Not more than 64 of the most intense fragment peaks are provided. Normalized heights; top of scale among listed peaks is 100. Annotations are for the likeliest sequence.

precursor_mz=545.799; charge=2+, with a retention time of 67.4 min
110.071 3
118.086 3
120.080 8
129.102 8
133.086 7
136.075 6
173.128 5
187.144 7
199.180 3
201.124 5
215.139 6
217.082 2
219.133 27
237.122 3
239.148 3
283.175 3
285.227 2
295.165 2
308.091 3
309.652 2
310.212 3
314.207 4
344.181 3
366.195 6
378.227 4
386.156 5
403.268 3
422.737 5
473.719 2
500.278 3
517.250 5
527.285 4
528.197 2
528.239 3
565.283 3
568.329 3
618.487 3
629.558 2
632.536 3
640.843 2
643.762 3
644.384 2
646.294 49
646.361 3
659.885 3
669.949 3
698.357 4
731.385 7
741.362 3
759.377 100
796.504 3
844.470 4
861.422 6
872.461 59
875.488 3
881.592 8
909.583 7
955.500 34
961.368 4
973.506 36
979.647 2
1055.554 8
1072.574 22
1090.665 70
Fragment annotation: imm(H) at 110.071 | y1 at 118.086 | int. LT-CO at 187.144 | y2-H2O at 201.124 | int. LT at 215.139 | y2 at 219.133 | y3-H2O at 314.207 | b3-H2O at 386.156 | b4 at 517.250 | b5 at 646.294 | a6 at 731.385 | b6-H2O at 741.362 | b6 at 759.377 | a7 at 844.470 | b7 at 872.461 | b8-H2O at 955.500 | b8 at 973.506
Ranked matches:
* HEHIEILTV - 0.99
Mods: none; Monoisotopic mass: 1089.5819 Da; Protein's organism: Homo sapiens; Measured neutral mass: 1089.583 Da; Residues the ladder does not order: H1-I4

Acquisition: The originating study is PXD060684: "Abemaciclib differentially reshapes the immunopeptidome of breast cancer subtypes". Source species: Homo sapiens. Sample conditions: strain: CAMA-1; material: cell line; health: breast adenocarcinoma (HR+); treatment: abemaciclib. Which protease was used? None; the peptides were measured undigested. Mass spectrometer: LTQ FT.